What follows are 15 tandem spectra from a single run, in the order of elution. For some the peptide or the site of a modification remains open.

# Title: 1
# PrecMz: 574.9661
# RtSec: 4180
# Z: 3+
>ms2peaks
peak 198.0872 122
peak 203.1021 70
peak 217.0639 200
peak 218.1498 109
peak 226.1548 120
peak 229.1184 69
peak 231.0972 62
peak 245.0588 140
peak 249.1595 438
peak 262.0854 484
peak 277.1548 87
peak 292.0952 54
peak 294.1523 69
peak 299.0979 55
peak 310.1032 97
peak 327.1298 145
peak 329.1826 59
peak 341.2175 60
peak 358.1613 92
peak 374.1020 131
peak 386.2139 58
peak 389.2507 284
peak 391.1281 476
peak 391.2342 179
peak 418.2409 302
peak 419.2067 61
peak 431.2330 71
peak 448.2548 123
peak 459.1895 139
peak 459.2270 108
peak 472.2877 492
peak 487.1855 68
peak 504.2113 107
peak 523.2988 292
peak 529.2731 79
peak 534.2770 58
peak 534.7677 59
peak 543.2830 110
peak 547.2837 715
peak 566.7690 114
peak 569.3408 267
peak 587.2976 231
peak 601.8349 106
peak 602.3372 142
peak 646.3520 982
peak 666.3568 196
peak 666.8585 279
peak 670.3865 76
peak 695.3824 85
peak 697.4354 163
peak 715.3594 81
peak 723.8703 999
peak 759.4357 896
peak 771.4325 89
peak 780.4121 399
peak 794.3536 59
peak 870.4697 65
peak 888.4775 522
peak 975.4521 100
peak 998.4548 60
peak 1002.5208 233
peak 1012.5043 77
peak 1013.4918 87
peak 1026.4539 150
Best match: YLDEGRYEPKPTVR
Probability correct: 0.90
Alternatives: none
Intensity explained: 29%; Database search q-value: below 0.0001; Protein match: Threonine synthase (thrC, Q8KAW6); Location: 285-298; Measured neutral mass: 1721.876 Da
Marked peaks: y4 at 472.2877; y6 at 697.4354; y10²⁺ at 601.8349; y11²⁺ at 666.3568; y12²⁺ at 723.8703; y13²⁺ at 780.4121; b2 at 277.1548; b8 at 1026.4539; y12-NH3²⁺ at 715.3594; a2 at 249.1595; a8 at 998.4548; internal LDE at 358.1613; y10²⁺ iso1 at 602.3372; y11²⁺ iso1 at 666.8585
Apparently also in the isolation window: M(ox)NELVEAATR (2+, m/z 575.28): b2 at 262.0854; b3 at 391.1281; y4 at 418.2409; b4 at 504.2113; y5 at 547.2837; y6 at 646.3520; y7 at 759.4357; y8 at 888.4775; y9 at 1002.5208

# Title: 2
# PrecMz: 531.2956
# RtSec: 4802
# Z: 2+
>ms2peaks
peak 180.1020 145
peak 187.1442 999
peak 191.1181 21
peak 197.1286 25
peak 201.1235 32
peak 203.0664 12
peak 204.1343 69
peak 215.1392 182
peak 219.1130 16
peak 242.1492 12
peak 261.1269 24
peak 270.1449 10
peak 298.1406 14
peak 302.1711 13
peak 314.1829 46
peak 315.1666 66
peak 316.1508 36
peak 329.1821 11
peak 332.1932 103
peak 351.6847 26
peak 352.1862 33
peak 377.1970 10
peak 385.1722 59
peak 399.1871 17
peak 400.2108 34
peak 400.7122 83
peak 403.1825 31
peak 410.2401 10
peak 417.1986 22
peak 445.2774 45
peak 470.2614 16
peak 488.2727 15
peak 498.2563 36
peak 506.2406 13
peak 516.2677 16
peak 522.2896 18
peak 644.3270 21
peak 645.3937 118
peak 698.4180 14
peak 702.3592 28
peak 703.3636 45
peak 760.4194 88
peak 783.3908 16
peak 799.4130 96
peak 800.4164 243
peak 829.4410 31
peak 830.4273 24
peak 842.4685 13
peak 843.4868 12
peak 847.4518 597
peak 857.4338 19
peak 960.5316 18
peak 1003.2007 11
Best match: TLSDISLQGK
Probability correct: 0.99
Alternatives: none
Intensity explained: 71%; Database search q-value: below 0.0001; Protein match: Phosphoglycerate kinase (pgk, Q8KAE1); Location: 5-14; Measured neutral mass: 1060.577 Da
Marked peaks: y2 at 204.1343; y3 at 332.1932; y4 at 445.2774; y6 at 645.3937; y7 at 760.4194; y8 at 847.4518; y9 at 960.5316; b2 at 215.1392; b3 at 302.1711; b4 at 417.1986; y3-H2O at 314.1829; y3-NH3 at 315.1666; y8-H2O at 829.4410; y8-NH3 at 830.4273; b2-H2O at 197.1286; b4-H2O at 399.1871; a2 at 187.1442; prec-H2O²⁺ at 522.2896; internal LS at 201.1235; internal SD at 203.0664; internal LQ at 242.1492; internal LSD-H2O at 298.1406; internal LSD at 316.1508; internal SLQ at 329.1821; internal SDIS at 403.1825
Apparently also in the isolation window: IM(ox)PPVEAMR (2+, m/z 530.27): b2 at 261.1269; y3 at 377.1970; y4 at 506.2406; y6 at 702.3592; y7 at 799.4130

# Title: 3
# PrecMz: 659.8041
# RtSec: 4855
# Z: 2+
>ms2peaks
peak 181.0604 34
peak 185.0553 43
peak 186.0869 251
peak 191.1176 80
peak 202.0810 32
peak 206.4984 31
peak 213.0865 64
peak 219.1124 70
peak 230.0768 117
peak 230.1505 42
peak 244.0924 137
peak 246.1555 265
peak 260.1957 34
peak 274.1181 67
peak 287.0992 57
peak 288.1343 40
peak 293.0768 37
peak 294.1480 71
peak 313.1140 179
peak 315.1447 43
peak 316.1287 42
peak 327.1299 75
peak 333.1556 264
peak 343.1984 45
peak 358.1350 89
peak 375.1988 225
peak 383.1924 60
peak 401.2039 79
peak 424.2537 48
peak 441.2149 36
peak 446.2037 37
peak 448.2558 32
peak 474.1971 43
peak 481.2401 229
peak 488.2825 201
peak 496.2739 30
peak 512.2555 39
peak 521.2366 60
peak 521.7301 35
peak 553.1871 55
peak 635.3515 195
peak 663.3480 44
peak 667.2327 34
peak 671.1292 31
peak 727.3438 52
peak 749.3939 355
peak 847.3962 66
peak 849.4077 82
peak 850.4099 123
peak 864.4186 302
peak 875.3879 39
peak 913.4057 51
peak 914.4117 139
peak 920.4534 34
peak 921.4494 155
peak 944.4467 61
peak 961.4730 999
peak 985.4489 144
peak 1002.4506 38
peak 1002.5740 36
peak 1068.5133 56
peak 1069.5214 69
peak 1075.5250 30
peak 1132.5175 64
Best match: AGDNPDNFIEAR
Probability correct: 0.99
Alternatives: none
Intensity explained: 55%; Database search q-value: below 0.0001; Protein match: Uncharacterized protein (CT1900, Q8KB89); Location: 70-81; Measured neutral mass: 1317.594 Da
Marked peaks: y2 at 246.1555; y3 at 375.1988; y4 at 488.2825; y5 at 635.3515; y6 at 749.3939; y7 at 864.4186; y8 at 961.4730; y8²⁺ at 481.2401; y9 at 1075.5250; b3 at 244.0924; b4 at 358.1350; y7-NH3 at 847.3962; y8-NH3 at 944.4467; b6-NH3 at 553.1871; b7-NH3 at 667.2327; internal DN-CO at 202.0810; internal PD at 213.0865; internal DN at 230.0768; internal GDN at 287.0992; internal DNP at 327.1299; internal PDNF at 474.1971
Apparently also in the isolation window: NAFAGESQAFM(ox)K (2+, m/z 658.80): b2 at 186.0869; y2 at 294.1480; b3 at 333.1556; y3 at 441.2149; y4 at 512.2555; y6 at 727.3438; y8 at 913.4057

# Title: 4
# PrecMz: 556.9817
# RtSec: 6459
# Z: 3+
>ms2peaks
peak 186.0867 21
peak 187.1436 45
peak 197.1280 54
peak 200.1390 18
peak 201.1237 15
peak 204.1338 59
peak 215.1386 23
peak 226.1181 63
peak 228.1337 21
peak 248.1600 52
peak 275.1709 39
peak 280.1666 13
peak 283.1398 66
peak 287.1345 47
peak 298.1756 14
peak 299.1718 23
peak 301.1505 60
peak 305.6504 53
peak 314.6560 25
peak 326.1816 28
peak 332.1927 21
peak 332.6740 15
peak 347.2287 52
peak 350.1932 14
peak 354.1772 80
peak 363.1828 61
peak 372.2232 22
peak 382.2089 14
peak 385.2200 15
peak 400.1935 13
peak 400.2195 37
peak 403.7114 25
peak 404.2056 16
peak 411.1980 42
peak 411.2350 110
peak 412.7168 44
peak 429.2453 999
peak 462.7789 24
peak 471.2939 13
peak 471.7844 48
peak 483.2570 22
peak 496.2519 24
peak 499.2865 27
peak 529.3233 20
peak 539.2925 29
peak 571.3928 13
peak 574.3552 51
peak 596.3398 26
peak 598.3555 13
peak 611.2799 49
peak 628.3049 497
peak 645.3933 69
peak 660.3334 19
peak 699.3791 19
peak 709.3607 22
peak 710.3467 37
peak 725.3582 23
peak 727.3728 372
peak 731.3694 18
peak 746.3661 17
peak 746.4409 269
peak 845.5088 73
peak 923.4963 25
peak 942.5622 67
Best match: QDRLDVPVTANIVTK
Probability correct: 0.99
Alternatives: none
Intensity explained: 54%; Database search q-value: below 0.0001; Protein match: Ferric siderophore receptor, putative, TonB receptor family (CT1953, Q8KB41); Location: 132-146; Measured neutral mass: 1667.923 Da
Marked peaks: y2 at 248.1600; y3 at 347.2287; y5 at 574.3552; y6 at 645.3933; y7 at 746.4409; y8 at 845.5088; y9 at 942.5622; y9²⁺ at 471.7844; b3 at 400.1935; b5 at 628.3049; b5²⁺ at 314.6560; b6 at 727.3728; b7²⁺ at 412.7168; b8 at 923.4963; y9-H2O²⁺ at 462.7789; b4-NH3 at 496.2519; b5-NH3 at 611.2799; b5-H2O²⁺ at 305.6504; b6-H2O at 709.3607; b6-NH3 at 710.3467; b7-H2O²⁺ at 403.7114; b7-NH3²⁺ at 404.2056; b10-H2O²⁺ at 539.2925; a6 at 699.3791; internal AN at 186.0867; internal VP at 197.1280; internal NI-CO at 200.1390; internal VT at 201.1237; internal NI at 228.1337; internal PVT-H2O at 280.1666; internal TAN at 287.1345; internal PVT at 298.1756; internal ANI at 299.1718; internal DRL at 385.2200; internal TANI at 400.2195; internal PVTAN at 483.2570; internal PVTANI at 596.3398

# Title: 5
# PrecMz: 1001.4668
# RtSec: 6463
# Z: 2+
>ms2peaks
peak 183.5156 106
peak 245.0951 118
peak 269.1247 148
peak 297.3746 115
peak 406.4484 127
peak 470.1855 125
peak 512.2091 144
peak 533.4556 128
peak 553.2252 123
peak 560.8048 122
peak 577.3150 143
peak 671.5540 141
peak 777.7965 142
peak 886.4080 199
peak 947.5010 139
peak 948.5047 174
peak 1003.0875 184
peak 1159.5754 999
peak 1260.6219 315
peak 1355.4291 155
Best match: TEPGNNETPDEQLMASIR
Probability correct: 0.90
Alternatives: none
Intensity explained: 57%; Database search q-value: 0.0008; Protein match: Alpha-amylase family protein (CT0304, Q8KFM2); Location: 1053-1070; Measured neutral mass: 2000.919 Da
Marked peaks: y5 at 577.3150; y8 at 947.5010; y10 at 1159.5754; y11 at 1260.6219; y16²⁺ at 886.4080; internal PGN at 269.1247; internal PDEQ at 470.1855; internal PGNNE at 512.2091

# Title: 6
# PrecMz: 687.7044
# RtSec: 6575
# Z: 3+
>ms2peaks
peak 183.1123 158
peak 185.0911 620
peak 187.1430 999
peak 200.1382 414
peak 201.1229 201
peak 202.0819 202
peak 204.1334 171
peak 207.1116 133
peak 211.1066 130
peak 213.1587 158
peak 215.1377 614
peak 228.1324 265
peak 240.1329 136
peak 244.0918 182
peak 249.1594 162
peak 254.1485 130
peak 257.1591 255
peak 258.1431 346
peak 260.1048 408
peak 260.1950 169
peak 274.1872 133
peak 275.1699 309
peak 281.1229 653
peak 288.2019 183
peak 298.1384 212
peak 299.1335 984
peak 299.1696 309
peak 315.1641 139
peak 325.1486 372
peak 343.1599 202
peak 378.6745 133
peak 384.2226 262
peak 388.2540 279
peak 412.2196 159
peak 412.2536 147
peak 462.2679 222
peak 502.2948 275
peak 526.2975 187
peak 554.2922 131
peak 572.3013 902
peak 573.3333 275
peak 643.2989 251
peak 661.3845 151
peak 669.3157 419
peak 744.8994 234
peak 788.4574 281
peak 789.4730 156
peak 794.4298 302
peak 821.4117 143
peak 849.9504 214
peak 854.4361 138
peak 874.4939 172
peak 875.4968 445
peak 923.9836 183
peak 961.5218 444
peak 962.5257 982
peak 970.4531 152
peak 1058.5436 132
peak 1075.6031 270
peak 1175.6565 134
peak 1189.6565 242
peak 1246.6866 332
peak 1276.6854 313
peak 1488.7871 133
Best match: TLMQVNQADSALKAGTATIK
Probability correct: 0.90
Alternatives: none
Intensity explained: 21%; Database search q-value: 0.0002; Protein match: Large ribosomal subunit protein bL21 (rplU, Q8KCB8); Location: 37-56; Measured neutral mass: 2060.091 Da
Marked peaks: y2 at 260.1950; y7 at 661.3845; y8 at 789.4730; y12 at 1175.6565; y13 at 1246.6866; y15 at 1488.7871; y15²⁺ at 744.8994; y16²⁺ at 794.4298; y18²⁺ at 923.9836; b2 at 215.1377; y17-NH3²⁺ at 849.9504; a2 at 187.1430; internal KAG at 257.1591

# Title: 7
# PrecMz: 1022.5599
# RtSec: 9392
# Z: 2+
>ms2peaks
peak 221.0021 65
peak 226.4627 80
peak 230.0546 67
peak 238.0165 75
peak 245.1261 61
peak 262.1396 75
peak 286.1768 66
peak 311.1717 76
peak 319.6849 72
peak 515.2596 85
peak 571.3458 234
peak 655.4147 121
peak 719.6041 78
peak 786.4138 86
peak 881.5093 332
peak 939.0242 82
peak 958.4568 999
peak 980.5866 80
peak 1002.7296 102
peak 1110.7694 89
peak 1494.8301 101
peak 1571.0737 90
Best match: TAIYTPFAQAVPNVPVIDK
Probability correct: 0.90
Alternatives: none
Intensity explained: 34%; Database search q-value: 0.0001; Protein match: Heterodisulfide reductase, subunit A (hdrA-2, Q8KD11); Location: 281-299; Measured neutral mass: 2043.105 Da
Marked peaks: y2 at 262.1396; y5 at 571.3458; y8 at 881.5093; y9 at 980.5866; y14 at 1494.8301; b3 at 286.1768; internal VPN at 311.1717; internal PFAQA at 515.2596

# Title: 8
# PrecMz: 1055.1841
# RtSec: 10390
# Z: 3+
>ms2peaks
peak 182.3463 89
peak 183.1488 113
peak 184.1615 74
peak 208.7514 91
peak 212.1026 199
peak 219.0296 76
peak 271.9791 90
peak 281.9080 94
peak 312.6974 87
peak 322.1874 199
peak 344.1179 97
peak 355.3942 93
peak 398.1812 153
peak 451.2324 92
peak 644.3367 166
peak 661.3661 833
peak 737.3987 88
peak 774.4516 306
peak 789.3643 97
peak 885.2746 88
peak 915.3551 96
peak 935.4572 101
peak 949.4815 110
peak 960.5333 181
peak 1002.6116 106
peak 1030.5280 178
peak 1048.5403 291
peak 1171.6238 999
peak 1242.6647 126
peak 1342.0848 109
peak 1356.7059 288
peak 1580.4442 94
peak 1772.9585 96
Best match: LPSEVHGQTVWNNDMVNAPNWLPIEFR
Probability correct: 0.90
Alternatives: none
Intensity explained: 75%; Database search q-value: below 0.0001; Protein match: Hydrolase, haloacid dehalogenase-like family (CT1315, Q8KCU5); Location: 312-338; Measured neutral mass: 3162.530 Da
Marked peaks: y2 at 322.1874; y3 at 451.2324; y5 at 661.3661; y6 at 774.4516; y7 at 960.5333; y9 at 1171.6238; y10 at 1242.6647; y11 at 1356.7059; b9 at 949.4815; b10 at 1048.5403; b14²⁺ at 789.3643; y5-NH3 at 644.3367; b10-H2O at 1030.5280; a2 at 183.1488; internal PN at 212.1026; internal NND at 344.1179; internal PNW at 398.1812

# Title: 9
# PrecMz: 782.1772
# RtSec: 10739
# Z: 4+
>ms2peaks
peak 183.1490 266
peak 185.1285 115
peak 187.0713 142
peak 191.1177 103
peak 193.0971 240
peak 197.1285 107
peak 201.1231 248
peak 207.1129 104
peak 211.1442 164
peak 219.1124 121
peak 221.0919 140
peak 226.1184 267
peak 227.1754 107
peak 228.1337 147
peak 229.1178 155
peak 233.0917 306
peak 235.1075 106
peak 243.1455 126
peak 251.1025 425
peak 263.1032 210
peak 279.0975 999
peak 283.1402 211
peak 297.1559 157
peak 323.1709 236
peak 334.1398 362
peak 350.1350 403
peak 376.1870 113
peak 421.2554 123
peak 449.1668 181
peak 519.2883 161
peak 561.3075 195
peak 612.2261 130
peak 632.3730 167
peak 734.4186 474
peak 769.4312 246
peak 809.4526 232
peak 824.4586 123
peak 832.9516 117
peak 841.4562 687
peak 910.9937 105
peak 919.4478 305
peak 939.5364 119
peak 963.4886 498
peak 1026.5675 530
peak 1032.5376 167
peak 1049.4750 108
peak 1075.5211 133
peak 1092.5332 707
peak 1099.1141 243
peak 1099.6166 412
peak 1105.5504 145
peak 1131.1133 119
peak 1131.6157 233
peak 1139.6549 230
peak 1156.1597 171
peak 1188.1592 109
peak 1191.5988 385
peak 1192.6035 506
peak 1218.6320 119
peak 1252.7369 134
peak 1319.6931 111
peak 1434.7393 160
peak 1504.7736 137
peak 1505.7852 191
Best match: VSPPQPEELQLLLPGQM(ox)LISAVHLGTVSR
Probability correct: 0.90
Alternatives: none
Intensity explained: 20%; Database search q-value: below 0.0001; Protein match: alanine dehydrogenase (CT0650, Q8KEN6); Location: 76-104; Measured neutral mass: 3124.680 Da
Marked peaks: y5 at 519.2883; y6 at 632.3730; y7 at 769.4312; y9 at 939.5364; y10 at 1026.5675; y11 at 1139.6549; y12 at 1252.7369; y16²⁺ at 841.4562; y16³⁺ at 561.3075; b10 at 1105.5504; b11 at 1218.6320; y16-CH4SO²⁺ at 809.4526

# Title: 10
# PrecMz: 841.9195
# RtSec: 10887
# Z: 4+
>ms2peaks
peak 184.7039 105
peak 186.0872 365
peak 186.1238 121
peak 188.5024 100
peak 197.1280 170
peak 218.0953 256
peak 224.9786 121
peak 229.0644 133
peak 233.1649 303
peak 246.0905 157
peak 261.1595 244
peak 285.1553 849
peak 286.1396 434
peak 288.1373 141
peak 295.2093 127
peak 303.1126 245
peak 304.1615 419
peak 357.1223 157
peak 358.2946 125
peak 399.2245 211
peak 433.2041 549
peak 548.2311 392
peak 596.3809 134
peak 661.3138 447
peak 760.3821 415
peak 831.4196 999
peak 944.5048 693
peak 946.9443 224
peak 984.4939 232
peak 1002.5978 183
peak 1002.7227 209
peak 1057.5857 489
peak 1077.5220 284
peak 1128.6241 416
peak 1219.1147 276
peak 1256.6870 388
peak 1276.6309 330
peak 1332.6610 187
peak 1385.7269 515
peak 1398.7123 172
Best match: VANMGVEIDGLIKDEEEHEQALIAVLDEER
Probability correct: 0.90
Alternatives: none
Intensity explained: 71%; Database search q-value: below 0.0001; Protein match: Rubrerythrin family protein (CT0830, Q8KE60); Location: 104-133; Measured neutral mass: 3363.649 Da
Marked peaks: y2 at 304.1615; y3 at 433.2041; y4 at 548.2311; y5 at 661.3138; y6 at 760.3821; y7 at 831.4196; y8 at 944.5048; y9 at 1057.5857; y10 at 1128.6241; y11 at 1256.6870; y12 at 1385.7269; y23²⁺ at 1332.6610; b3 at 285.1553; y16-NH3²⁺ at 946.9443; internal AN at 186.0872; internal NM-CO at 218.0953; internal NM at 246.0905; internal GVE at 286.1396; internal MGV at 288.1373; internal NMG at 303.1126; internal GVEI at 399.2245

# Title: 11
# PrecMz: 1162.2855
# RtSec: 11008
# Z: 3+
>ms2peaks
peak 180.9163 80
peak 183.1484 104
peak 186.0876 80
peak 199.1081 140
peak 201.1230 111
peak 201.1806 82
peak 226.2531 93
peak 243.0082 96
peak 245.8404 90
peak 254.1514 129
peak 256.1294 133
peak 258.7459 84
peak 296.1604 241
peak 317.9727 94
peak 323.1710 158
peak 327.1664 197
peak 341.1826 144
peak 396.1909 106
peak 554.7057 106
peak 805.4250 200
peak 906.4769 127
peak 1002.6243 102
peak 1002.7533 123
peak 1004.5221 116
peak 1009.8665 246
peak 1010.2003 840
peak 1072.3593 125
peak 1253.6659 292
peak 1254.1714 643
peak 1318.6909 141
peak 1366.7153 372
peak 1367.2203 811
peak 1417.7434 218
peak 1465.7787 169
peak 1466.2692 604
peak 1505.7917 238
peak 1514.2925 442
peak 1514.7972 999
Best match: ISVSAPPTPEPLVLSGEERFEVVFVPLTGFDR
Probability correct: 0.60
Alternatives: none
Measured neutral mass: 3483.835 Da
Marked peaks: y7 at 805.4250; y22²⁺ at 1253.6659; y24²⁺ at 1366.7153; y26²⁺ at 1465.7787; y27²⁺ at 1514.2925; b2 at 201.1230; y27-NH3²⁺ at 1505.7917; internal SAP at 256.1294; internal PPT at 296.1604; y22²⁺ iso1 at 1254.1714; y24²⁺ iso1 at 1367.2203; y27²⁺ iso1 at 1514.7972

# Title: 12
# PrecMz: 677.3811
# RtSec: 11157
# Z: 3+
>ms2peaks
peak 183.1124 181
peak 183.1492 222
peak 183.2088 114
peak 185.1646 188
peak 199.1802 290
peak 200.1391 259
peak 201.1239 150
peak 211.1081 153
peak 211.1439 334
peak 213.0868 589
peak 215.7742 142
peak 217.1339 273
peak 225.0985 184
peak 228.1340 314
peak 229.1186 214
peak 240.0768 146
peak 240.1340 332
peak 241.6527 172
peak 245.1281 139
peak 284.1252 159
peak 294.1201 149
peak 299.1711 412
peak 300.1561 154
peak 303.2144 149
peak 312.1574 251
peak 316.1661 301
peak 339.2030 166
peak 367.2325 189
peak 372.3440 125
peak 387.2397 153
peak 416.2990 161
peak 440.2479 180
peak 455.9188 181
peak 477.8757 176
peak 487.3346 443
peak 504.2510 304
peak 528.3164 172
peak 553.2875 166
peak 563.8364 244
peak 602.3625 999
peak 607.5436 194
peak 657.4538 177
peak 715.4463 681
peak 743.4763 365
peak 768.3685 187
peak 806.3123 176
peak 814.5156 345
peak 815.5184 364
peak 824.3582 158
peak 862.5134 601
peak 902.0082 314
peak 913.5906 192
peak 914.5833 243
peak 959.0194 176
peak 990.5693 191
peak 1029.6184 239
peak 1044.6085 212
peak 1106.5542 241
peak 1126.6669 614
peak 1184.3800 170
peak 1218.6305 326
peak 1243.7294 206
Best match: INALKEELEQFIDAIRK
Probability correct: 0.99
Alternatives: none
Intensity explained: 31%; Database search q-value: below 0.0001; Protein match: Oxidoreductase, Gfo/Idh/MocA family (CT0991, Q8KDQ4); Location: 295-311; Measured neutral mass: 2029.121 Da
Marked peaks: y2 at 303.2144; y3 at 416.2990; y4 at 487.3346; y5 at 602.3625; y6 at 715.4463; y7 at 862.5134; y8 at 990.5693; y15²⁺ at 902.0082; y16²⁺ at 959.0194; b2 at 228.1340; b3 at 299.1711; b2-NH3 at 211.1081; a2 at 200.1391; internal IDA at 300.1561

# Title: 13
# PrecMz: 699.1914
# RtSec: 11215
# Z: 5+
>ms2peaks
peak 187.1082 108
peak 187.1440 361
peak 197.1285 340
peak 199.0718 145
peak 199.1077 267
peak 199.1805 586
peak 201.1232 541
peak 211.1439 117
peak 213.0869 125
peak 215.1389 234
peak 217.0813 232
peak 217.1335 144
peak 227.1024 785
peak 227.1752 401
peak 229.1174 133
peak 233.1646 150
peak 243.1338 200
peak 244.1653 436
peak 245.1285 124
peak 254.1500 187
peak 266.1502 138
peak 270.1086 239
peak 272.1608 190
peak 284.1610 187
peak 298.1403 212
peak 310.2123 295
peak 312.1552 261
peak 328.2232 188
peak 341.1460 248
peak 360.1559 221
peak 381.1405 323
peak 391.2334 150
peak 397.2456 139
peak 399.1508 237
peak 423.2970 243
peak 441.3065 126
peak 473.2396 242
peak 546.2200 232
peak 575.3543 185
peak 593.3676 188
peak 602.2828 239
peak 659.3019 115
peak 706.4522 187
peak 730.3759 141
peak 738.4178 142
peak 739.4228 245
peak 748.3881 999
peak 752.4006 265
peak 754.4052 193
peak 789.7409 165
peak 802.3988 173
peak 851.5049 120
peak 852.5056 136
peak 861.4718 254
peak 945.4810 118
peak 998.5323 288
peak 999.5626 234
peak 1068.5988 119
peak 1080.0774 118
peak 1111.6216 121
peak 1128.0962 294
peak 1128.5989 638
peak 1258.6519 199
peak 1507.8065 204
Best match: IITLPVSLTGLEPGDAVFKDKWLHIPFDLEK
Probability correct: 0.90
Alternatives: none
Intensity explained: 47%; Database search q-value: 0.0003; Protein match: Putative arsenical pump-driving ATPase (CT1945, Q46366); Location: 362-392; Measured neutral mass: 3490.921 Da
Marked peaks: y6 at 748.3881; y7 at 861.4718; y8 at 998.5323; y9 at 1111.6216; y19²⁺ at 1128.0962; y19³⁺ at 752.4006; b2 at 227.1752; b3 at 328.2232; b4 at 441.3065; y6-H2O at 730.3759; b3-H2O at 310.2123; b4-H2O at 423.2970; b7-H2O at 706.4522; a2 at 199.1805; internal LTG-H2O at 254.1500; internal PVS-H2O at 266.1502; internal PGD at 270.1086; internal LTG at 272.1608; internal PVS at 284.1610; internal PGDA at 341.1460; internal PFD at 360.1559; internal LPVS at 397.2456; internal EPGD at 399.1508; internal IPFD at 473.2396; internal PFDLE at 602.2828; y19²⁺ iso1 at 1128.5989

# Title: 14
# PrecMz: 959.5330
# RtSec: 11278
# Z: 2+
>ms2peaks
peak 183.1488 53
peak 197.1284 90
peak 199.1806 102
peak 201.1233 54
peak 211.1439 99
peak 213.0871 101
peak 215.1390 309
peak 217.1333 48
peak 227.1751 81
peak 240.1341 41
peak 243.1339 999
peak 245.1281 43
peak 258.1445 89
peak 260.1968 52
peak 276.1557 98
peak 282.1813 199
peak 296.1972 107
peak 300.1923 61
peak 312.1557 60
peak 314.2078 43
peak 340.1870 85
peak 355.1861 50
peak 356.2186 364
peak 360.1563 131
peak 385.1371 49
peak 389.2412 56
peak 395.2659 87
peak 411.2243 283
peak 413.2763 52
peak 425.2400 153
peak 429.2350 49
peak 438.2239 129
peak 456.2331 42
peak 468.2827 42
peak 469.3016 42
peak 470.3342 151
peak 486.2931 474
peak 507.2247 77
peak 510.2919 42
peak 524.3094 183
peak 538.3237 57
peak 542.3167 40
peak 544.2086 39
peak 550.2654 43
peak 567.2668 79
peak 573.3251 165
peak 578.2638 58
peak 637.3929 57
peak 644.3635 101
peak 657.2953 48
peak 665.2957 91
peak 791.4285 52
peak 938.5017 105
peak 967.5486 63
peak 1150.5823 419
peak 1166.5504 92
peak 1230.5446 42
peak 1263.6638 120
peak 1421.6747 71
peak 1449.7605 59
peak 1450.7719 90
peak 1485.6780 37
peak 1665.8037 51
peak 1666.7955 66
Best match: IEIISVIPDFFASPLEK
Probability correct: 0.99
Alternatives: none
Intensity explained: 72%; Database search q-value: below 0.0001; Protein match: tRNA (guanine-N(1)-)-methyltransferase (trmD, Q8KD90); Location: 3-19; Measured neutral mass: 1917.051 Da
Marked peaks: y2 at 276.1557; y3 at 389.2412; y4 at 486.2931; y5 at 573.3251; y6 at 644.3635; y7 at 791.4285; y8 at 938.5017; y10 at 1150.5823; y11 at 1263.6638; y13 at 1449.7605; b2 at 243.1339; b3 at 356.2186; b4 at 469.3016; y2-H2O at 258.1445; y4-H2O at 468.2827; b5-H2O at 538.3237; b6-H2O at 637.3929; a2 at 215.1390; internal IP-CO at 183.1488; internal II-CO at 199.1806; internal IS at 201.1233; internal IP at 211.1439; internal PD at 213.0871; internal II at 227.1751; internal ISV-H2O at 282.1813; internal IIS-H2O at 296.1972; internal ISV at 300.1923; internal IIS at 314.2078; internal PLE at 340.1870; internal PDF at 360.1563; internal IISV at 413.2763; internal VIPD at 425.2400; internal PDFF at 507.2247; internal PDFFA at 578.2638; internal PDFFAS at 665.2957; y13 iso1 at 1450.7719

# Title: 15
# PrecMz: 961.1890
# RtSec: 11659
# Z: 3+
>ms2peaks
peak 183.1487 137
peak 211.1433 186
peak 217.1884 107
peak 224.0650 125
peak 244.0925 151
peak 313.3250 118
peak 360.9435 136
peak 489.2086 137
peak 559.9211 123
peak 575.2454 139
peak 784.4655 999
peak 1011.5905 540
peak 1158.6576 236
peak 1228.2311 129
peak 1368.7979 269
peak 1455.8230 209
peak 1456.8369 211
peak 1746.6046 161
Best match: SNMELVAQGVANIVSPLFGGIPVTGAIAR
Probability correct: 0.60
Alternatives: none
Measured neutral mass: 2880.545 Da
Marked peaks: y8 at 784.4655; y11 at 1011.5905; y12 at 1158.6576; y14 at 1368.7979; y15 at 1455.8230; b5 at 575.2454; internal PL-CO at 183.1487; internal PL at 211.1433; y15 iso1 at 1456.8369

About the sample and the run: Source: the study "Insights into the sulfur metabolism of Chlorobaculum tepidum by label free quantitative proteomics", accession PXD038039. Taxonomy: Chlorobaculum tepidum TLS. Sample details: material: whole cell lysate; time: 40 hours post incubation. Digestion was done with trypsin. Fragmentation by HCD.